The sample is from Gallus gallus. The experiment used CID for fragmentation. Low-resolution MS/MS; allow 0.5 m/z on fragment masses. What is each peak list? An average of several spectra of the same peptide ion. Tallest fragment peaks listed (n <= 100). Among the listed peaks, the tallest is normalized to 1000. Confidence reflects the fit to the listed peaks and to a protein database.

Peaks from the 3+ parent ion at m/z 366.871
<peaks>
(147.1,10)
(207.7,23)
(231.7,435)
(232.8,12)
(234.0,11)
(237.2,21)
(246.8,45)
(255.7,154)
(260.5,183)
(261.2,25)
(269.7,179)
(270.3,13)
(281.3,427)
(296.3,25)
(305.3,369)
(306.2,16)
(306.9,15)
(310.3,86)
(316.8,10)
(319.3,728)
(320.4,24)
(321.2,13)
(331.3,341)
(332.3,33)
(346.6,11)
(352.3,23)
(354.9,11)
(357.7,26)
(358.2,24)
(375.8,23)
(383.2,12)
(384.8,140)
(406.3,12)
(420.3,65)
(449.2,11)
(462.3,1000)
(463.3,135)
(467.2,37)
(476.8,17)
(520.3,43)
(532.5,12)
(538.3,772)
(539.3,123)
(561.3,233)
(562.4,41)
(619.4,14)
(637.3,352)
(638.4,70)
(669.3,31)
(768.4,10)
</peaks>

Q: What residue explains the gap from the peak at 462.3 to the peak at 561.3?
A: Delta = 99.0; match: valine (V) (residue mass 99.1).

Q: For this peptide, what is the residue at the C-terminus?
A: Lysine, i.e. K.

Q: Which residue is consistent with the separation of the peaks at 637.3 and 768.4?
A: Subtraction gives 131.1, which matches the residue mass of methionine (M) (131.0).

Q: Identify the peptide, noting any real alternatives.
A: VHETAVMALK
How sure: 0.99

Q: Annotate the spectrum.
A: 331.3 (y3 +ALK); 462.3 (y4 +M); 231.7 (y4++); 561.3 (y5 +V); 281.3 (y5++); 237.2 (b2 +VH); 467.2 (b4 +ET); 538.3 (b5 +A); 269.7 (b5++); 637.3 (b6 +V); 319.3 (b6++); 768.4 (b7 +M); 384.8 (b7++); 420.3 (b8++ +A); 358.2 (y7-H2O++); 520.3 (b5-H2O); 310.3 (b6-H2O++); 375.8 (b7-H2O++); 463.3 (y4 iso1); 539.3 (b5 iso1); 562.4 (y5 iso1); 638.4 (b6 iso1)

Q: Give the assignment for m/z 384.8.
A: Identity of m/z 384.8: b7++ - the first 7 residues (VHETAVM), charge 2+.

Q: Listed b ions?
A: b2, b4, b5, b6, b7 and b8.

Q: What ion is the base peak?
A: Peak m/z 462.3 -> y4: the last 4 residues (MALK), charge 1+.

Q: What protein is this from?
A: Vitellogenin-1 (VTG1, P87498), residues 514 to 523.